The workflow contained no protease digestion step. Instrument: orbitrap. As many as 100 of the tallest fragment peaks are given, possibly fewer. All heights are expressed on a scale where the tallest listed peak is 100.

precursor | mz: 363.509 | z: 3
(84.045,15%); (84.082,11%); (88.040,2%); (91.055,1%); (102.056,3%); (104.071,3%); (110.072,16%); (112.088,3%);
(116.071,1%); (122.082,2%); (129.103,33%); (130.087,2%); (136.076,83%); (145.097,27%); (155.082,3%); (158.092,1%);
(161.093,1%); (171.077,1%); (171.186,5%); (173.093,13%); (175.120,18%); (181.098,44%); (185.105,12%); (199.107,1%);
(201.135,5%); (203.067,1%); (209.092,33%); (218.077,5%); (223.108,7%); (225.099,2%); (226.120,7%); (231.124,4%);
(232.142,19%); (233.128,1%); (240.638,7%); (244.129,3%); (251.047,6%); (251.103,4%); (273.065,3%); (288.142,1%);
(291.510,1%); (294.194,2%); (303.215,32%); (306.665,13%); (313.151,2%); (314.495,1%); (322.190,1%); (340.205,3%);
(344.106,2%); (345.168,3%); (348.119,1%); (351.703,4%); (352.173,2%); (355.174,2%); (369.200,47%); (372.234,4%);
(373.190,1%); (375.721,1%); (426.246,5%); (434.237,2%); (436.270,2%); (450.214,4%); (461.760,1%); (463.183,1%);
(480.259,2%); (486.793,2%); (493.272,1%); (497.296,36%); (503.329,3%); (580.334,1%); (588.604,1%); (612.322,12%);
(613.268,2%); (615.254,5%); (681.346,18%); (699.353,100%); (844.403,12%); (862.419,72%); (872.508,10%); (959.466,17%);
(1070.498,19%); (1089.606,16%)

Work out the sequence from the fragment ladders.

The precursor m/z of 363.509 at charge 3+ translates to a neutral mass of 1087.505 Da.

In the y series, reading runs from the C-terminus and begins at water plus a proton (19.018):
y1 175.120: +156.102 = R
y2 232.142: +57.022 = G
y3 369.200: +137.058 = H
y4 497.296: +128.096 = K
y5 612.322: +115.026 = D
y6 699.353: +87.031 = S
y7 862.419: +163.066 = Y
y8 959.466: +97.047 = P
Whole peptide (MH+) minus the last y ion: 129.05 = E

Peptide matched to the spectrum: EPYSDKHGR, computed mass 1087.505 Da.

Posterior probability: 99%
Peaks accounted for: 84.05 (immonium E-H2O), 84.08 (immonium K-NH3), 88.04 (immonium D), 102.06 (a1), 110.07 (immonium H), 112.09 (immonium R-NH3), 136.08 (immonium Y), 158.09 (y1-NH3), 175.12 (y1), 185.11 (y3++), 199.11 (a2), 203.07 (int SD), 209.09 (b2-H2O), 223.11 (int YS-CO), 232.14 (y2), 240.64 (y4-NH3++), 244.13 (int DK), 251.10 (int YS), 288.14 (y7+++), 306.67 (y5++), 352.17 (y3-NH3), 369.20 (y3), 463.18 (int PYSD), 497.30 (y4), 612.32 (y5), 681.35 (y6-H2O), 699.35 (y6), 844.40 (y7-H2O), 862.42 (y7), 959.47 (y8)